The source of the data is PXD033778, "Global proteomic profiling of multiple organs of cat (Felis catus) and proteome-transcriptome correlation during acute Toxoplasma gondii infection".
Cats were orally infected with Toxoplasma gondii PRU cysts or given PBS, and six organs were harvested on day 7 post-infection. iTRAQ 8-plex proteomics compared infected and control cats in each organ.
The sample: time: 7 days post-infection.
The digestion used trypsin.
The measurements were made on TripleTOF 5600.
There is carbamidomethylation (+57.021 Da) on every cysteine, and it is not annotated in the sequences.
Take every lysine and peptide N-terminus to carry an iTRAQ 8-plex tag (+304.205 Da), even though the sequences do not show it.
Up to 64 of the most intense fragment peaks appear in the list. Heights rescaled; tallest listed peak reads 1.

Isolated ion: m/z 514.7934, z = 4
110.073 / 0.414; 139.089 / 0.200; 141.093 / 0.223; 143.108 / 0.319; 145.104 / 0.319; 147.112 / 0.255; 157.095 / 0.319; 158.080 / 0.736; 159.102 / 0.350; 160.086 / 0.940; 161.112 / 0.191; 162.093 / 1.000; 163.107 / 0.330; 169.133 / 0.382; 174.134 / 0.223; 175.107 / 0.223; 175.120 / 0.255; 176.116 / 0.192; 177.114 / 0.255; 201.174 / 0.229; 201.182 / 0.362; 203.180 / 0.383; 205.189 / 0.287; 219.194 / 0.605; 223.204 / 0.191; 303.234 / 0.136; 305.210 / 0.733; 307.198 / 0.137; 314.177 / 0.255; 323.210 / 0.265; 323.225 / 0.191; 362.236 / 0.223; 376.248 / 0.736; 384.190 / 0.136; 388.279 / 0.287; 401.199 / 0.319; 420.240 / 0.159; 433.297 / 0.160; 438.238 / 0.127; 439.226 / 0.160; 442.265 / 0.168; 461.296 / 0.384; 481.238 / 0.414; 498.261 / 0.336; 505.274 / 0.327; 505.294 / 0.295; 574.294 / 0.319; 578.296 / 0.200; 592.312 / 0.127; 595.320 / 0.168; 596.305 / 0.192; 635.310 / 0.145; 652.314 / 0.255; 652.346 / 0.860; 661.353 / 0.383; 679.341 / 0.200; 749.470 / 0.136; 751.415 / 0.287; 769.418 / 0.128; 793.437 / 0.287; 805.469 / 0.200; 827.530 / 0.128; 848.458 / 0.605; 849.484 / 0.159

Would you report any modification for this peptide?
None.

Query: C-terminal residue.
Arginine [R].

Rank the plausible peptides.
AESSPKPVGPPPER - 99%

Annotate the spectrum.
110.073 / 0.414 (none); 139.089 / 0.200 (none); 141.093 / 0.223 (none); 143.108 / 0.319 (none); 145.104 / 0.319 (none); 147.112 / 0.255 (none); 157.095 / 0.319 (none); 158.080 / 0.736 (none); 159.102 / 0.350 (none); 160.086 / 0.940 (none); 161.112 / 0.191 (none); 162.093 / 1.000 (none); 163.107 / 0.330 (none); 169.133 / 0.382 (none); 174.134 / 0.223 (none); 175.107 / 0.223 (none); 175.120 / 0.255 (y1+); 176.116 / 0.192 (none); 177.114 / 0.255 (none); 201.174 / 0.229 (none); 201.182 / 0.362 (none); 203.180 / 0.383 (none); 205.189 / 0.287 (none); 219.194 / 0.605 (none); 223.204 / 0.191 (none); 303.234 / 0.136 (none); 305.210 / 0.733 (none); 307.198 / 0.137 (none); 314.177 / 0.255 (none); 323.210 / 0.265 (none); 323.225 / 0.191 (none); 362.236 / 0.223 (none); 376.248 / 0.736 (b1+); 384.190 / 0.136 (y3-NH3+); 388.279 / 0.287 (none); 401.199 / 0.319 (none); 420.240 / 0.159 (none); 433.297 / 0.160 (none); 438.238 / 0.127 (none); 439.226 / 0.160 (none); 442.265 / 0.168 (none); 461.296 / 0.384 (none); 481.238 / 0.414 (y4-NH3+); 498.261 / 0.336 (y4+); 505.274 / 0.327 (none); 505.294 / 0.295 (b2+); 574.294 / 0.319 (none); 578.296 / 0.200 (y5-NH3+); 592.312 / 0.127 (none); 595.320 / 0.168 (y5+); 596.305 / 0.192 (none); 635.310 / 0.145 (y6-NH3+); 652.314 / 0.255 (none); 652.346 / 0.860 (y6+); 661.353 / 0.383 (b4-H2O+); 679.341 / 0.200 (none); 749.470 / 0.136 (none); 751.415 / 0.287 (y7+); 769.418 / 0.128 (none); 793.437 / 0.287 (none); 805.469 / 0.200 (none); 827.530 / 0.128 (none); 848.458 / 0.605 (y8+); 849.484 / 0.159 (none)

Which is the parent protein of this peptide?
Allograft inflammatory factor 1 like (AIF1L, A0ABI8APK7), residues 192 to 205.

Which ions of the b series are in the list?
b1 and b2.